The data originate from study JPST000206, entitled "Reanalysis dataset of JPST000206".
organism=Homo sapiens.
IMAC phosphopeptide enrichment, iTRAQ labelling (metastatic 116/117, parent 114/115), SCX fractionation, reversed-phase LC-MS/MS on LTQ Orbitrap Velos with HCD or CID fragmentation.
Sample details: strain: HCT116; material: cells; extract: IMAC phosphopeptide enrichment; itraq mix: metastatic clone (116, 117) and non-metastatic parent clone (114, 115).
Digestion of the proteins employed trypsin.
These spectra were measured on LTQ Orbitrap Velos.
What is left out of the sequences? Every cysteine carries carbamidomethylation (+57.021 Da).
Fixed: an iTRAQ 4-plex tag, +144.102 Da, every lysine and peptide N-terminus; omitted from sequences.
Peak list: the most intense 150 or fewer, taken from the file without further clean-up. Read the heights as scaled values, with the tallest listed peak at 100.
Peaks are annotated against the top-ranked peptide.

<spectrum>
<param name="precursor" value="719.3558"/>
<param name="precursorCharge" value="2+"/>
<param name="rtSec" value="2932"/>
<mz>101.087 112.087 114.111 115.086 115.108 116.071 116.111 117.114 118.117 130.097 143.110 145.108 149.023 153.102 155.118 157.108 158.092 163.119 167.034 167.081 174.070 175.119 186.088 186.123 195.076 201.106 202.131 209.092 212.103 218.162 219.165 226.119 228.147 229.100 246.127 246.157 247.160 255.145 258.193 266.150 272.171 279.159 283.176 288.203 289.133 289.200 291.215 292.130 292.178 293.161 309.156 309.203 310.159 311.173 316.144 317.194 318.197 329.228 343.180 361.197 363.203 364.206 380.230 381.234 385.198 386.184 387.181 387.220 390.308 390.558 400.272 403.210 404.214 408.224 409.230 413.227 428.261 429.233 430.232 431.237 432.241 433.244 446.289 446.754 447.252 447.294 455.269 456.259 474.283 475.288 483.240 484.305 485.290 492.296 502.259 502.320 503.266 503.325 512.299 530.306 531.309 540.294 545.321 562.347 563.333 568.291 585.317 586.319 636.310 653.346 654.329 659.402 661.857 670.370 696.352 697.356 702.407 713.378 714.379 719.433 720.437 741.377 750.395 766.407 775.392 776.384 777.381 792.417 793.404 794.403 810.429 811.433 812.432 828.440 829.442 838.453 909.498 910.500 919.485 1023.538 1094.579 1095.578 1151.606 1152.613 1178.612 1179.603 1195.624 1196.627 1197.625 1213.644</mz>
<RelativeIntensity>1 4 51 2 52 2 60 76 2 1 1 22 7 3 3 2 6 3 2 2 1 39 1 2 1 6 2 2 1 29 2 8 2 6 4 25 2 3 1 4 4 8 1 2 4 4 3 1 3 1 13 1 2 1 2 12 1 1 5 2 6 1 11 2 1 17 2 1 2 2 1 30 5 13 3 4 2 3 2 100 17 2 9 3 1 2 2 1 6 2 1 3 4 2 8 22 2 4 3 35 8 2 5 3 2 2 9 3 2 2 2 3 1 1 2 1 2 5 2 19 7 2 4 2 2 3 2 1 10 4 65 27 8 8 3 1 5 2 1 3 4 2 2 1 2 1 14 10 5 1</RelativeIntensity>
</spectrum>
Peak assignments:
m/z 112.087: imm(R-NH3)
m/z 114.111: reporter
m/z 115.108: reporter
m/z 116.111: reporter
m/z 117.114: reporter
m/z 118.117: reporter iso1
m/z 145.108: intact tag
m/z 157.108: y1-H2O
m/z 158.092: y1-NH3
m/z 175.119: y1
m/z 186.088: internal AN
m/z 201.106: internal PM-CO
m/z 218.162: a1
m/z 219.165: a1 iso1
m/z 226.119: internal PQ
m/z 229.100: internal PM
m/z 246.157: b1
m/z 247.160: b1 iso1
m/z 289.133: y2-NH3
m/z 289.200: a2
m/z 293.161: y5-H3PO4^2
m/z 311.173: internal NVP
m/z 317.194: b2
m/z 318.197: b2 iso1
m/z 385.198: y3-H2O
m/z 386.184: y3-NH3
m/z 387.181: y3-NH3 iso1
m/z 403.210: y3
m/z 404.214: y3 iso1
m/z 413.227: b3-H2O
m/z 431.237: b3
m/z 432.241: b3 iso1
m/z 433.244: b3 iso2
m/z 512.299: b4-H2O
m/z 530.306: b4
m/z 531.309: b4 iso1
m/z 585.317: y5-H3PO4
m/z 586.319: y5-H3PO4 iso1
m/z 670.370: prec-H3PO4^2
m/z 713.378: y6-H3PO4
m/z 714.379: y6-H3PO4 iso1
m/z 810.429: y7-H3PO4
m/z 811.433: y7-H3PO4 iso1
m/z 812.432: y7-H3PO4 iso2
m/z 838.453: b7-H3PO4
m/z 909.498: y8-H3PO4
m/z 910.500: y8-H3PO4 iso1
m/z 1023.538: y9-H3PO4
m/z 1094.579: y10-H3PO4
m/z 1095.578: y10-H3PO4 iso1
Proposed peptides:
* TANVPQT(ph)VPMR (almost certain)
Chemical formula: C55[13C]3H101N17[15N]O20PS
Theoretical neutral mass: 1436.6969 Da
Share of listed intensity explained: 69%
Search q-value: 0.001
Protein match: Transcriptional coactivator YAP1 (YAP1, P46937)
Measured neutral mass: 1436.697 Da
Stretches of unproven order: P5-V8, P9-M10